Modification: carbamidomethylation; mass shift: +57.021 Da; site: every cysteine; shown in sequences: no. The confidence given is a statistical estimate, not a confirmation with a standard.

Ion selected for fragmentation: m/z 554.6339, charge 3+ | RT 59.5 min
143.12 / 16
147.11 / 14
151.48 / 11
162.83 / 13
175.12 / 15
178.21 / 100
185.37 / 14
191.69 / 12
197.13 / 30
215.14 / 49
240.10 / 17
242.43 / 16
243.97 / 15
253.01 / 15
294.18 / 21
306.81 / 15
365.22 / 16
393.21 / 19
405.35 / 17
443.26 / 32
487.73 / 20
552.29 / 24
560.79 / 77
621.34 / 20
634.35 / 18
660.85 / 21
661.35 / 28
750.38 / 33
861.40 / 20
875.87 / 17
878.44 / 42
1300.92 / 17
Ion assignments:
- 147.11: y1+
- 294.18: y2+
- 365.22: y3+
- 621.34: y5+
- 750.38: y6+
- 878.44: y7+
- 560.79: y8++
- 660.85: y10++
- 861.40: y7-NH3+
- 552.29: y8-NH3++
- 215.14: a2+
- 443.26: int(SLK[GG])
- 661.35: y10++ isotope
Candidates: {"ELVSLK[GG]QEQQAFK": "near certain"}
PTMs: a diglycine remnant of ubiquitin on K6
Monoisotopic mass: 1660.8784 Da
Error: +0.9 ppm
Explained intensity: 50%
Backbone bonds with an ion: 8 of 12
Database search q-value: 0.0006
Protein: Cytoskeleton-associated protein 4 (CKAP4, Q07065)
Residues: 327-339
Measured neutral mass: 1660.880 Da

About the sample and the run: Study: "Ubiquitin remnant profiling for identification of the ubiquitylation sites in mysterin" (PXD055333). The biological material was derived from Homo sapiens. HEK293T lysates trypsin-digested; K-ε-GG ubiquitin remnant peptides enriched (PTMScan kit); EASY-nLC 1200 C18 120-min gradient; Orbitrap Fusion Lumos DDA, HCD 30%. Experimental condition: strain: HEK293T; material: cells; genotype: mysterin RZ finger mutant (H4509A) overexpression; extract: K-ε-GG ubiquitin remnant peptide enrichment. Digested with trypsin. Acquisition: HCD on Orbitrap Fusion Lumos.